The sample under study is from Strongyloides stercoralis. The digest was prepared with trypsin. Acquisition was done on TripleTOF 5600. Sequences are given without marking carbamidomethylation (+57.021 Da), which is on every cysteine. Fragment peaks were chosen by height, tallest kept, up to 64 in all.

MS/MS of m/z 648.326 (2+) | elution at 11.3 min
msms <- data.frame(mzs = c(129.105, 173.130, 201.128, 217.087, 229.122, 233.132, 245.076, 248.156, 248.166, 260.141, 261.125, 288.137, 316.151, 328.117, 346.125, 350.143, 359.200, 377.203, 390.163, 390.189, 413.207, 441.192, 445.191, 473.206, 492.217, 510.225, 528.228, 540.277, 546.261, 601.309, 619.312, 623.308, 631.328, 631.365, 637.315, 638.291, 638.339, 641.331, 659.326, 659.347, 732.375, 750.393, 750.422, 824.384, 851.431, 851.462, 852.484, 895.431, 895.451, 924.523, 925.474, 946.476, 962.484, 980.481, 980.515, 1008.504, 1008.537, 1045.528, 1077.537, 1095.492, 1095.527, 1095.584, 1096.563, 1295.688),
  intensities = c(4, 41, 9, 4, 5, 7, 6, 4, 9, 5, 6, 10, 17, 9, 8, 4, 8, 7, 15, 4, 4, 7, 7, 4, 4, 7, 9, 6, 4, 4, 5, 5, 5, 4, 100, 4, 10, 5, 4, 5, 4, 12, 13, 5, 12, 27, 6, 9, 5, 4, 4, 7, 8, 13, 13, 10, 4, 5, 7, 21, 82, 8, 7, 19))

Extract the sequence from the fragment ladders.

The precursor at m/z 648.326, charge 2+, has a neutral mass of 1294.637 Da.

Reading the y ions from the C-terminus, with water plus a proton (19.018) as the start:
y2 248.156: +229.138 = possibly K + T (order not shown)
y3 377.203: +129.047 = E
y4 540.277: +163.074 = Y
y5 637.315: +97.038 = P
y6 750.393: +113.078 = L/I
y8 980.481: +230.088 = possibly E + T (order not shown)
y9 1095.527: +115.046 = D
Difference between MH+ and the last y ion: 200.12 = possibly L/I + S, or T + V (order not shown)

b series, read from the N-terminus, starting from a proton (1.007):
b(n) 316.151: +315.144 = residues not identified by this step
b(n) 445.191: +129.040 = E
b(n) 659.326: +214.135 = possibly L/I + T (order not shown)

Across the two ladders, b 445.191 to the complement of y 750.393: 101.07 = T

That gives {200.12}DETLPYE{229.138}; these steps do not settle the rest. L is written for L/I.

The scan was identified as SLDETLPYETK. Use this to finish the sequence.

200.12: SL, 200.116 by calculation
229.138: TK, 229.143 by calculation
Peptide mass: 1294.629 Da (calculated).

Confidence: 0.99
Fragment assignments: 637.315 (y5) | 1095.527 (y9) | 173.130 (a2) | 851.462 (y7) | 316.151 (b3) | 390.163 (int PYE) | 980.481 (y8) | 750.393 (y6) | 528.228 (b5-H2O) | 346.125 (int DET) | 962.484 (y8-H2O) | 377.203 (y3) | 445.191 (b4) | 261.125 (int PY) | 540.277 (y4) | 245.076 (int DE) | 619.312 (y5-H2O) | 631.328 (a6) | 248.156 (y2) | 659.326 (b6)